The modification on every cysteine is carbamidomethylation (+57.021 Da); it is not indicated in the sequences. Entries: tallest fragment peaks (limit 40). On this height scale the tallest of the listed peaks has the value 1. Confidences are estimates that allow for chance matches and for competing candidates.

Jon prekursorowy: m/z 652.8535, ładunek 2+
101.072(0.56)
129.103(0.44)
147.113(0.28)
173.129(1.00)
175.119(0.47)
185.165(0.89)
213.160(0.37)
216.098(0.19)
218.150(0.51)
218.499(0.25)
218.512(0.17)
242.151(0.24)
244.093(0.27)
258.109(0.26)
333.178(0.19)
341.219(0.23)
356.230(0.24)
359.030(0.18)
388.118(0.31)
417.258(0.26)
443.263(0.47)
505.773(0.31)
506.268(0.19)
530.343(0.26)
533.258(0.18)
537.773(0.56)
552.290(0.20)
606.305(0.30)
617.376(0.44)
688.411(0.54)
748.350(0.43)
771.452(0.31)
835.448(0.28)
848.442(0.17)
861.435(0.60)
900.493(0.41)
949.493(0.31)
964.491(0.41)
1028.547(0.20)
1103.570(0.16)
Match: VLQEM[Oxidation]ASLK[GG]R (confidence 99%)
Calculated monoisotopic mass: 1303.6918 Da
Explained intensity: 47%
Bond coverage: 8 of 9
Taxon: Homo sapiens
Observed mass: 1303.692 Da
Order not fixed by the main ion series: V1-L2
Annotation: 101.072 -> imm Q | 175.119 -> y1 | 185.165 -> a2 | 213.160 -> b2 | 341.219 -> b3 | 417.258 -> y2 | 443.263 -> internal-SLK[GG] | 530.343 -> y3 | 537.773 -> y8-H2O²⁺ | 617.376 -> y4 | 688.411 -> y5 | 771.452 -> y6-CH4SO | 835.448 -> y6 | 900.493 -> y7-CH4SO | 964.491 -> y7 | 1028.547 -> y8-CH4SO

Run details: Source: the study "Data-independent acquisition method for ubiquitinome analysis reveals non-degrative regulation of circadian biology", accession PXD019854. Source species: Homo sapiens. Conditions of this sample: strain: U2OS; material: cells; treatment: MG132 (proteasome inhibitor); dose: 10 µM; time: 4 h; medium: DMEM with 10% fetal bovine serum; extract: diGly (K-ε-GG) antibody enrichment; fraction: pool P1. The enzyme used for digestion was trypsin. Spectra were recorded on Q Exactive using HCD fragmentation.